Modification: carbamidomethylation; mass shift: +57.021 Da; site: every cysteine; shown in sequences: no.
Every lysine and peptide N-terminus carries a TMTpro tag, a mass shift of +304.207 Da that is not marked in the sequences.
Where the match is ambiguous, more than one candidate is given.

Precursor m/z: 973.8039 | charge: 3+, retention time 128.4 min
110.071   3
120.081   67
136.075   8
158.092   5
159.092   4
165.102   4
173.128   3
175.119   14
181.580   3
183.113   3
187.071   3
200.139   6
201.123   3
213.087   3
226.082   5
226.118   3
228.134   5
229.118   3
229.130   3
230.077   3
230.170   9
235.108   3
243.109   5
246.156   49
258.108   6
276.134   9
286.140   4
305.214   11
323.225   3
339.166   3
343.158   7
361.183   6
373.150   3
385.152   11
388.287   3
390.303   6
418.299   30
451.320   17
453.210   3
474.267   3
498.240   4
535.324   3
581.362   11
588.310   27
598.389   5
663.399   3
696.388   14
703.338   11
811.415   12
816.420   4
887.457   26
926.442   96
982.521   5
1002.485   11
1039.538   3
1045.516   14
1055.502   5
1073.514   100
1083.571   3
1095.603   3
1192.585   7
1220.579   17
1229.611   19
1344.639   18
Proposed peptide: IYDDDFFQNLDGVAN(deam)ALDNIDAR, 99%
Mods: deamidation on N15
Elemental formula: C122[13C]7H192N30[15N]2O45
Calculated mass: 2918.3895 Da
Explained intensity: 85%
Bond coverage: 18 of 22
Source protein: Ubiquitin-like modifier-activating enzyme 1 (Uba1, Q02053)
Species: Mus musculus
Order taken from the database: Q8-L10, G12-A14
Explained peaks:
y1: 175.119
y2: 246.156
y3: 361.183
y4: 474.267
y5: 588.310
y6: 703.338
y7: 816.420
y8: 887.457
y9: 1002.485
y12: 1229.611
y13: 1344.639
b1: 418.299
b2: 581.362
b3: 696.388
b4: 811.415
b5: 926.442
b6: 1073.514
b7: 1220.579
y1-NH3: 158.092
y2-NH3: 229.130
b6-H2O: 1055.502
a1: 390.303
a6: 1045.516
a7: 1192.585
internal AN(deam): 187.071
internal NL-CO: 200.139
internal LD-CO: 201.123
internal NL: 228.134
internal LD: 229.118
internal DN: 230.077
internal QN: 243.109
internal AN(deam)A: 258.108
internal FQ: 276.134
internal LDG: 286.140
internal NLD: 343.158
imm F: 120.081
imm Y: 136.075
cleaved tag: 305.214

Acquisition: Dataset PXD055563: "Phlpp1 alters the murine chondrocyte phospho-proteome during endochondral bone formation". Species sampled: Mus musculus. Recorded for this sample: material: chondrocytes; extract: total protein (unenriched); fraction: 07. The protein sample was treated with trypsin for digestion. Spectra were acquired on Orbitrap Fusion Lumos.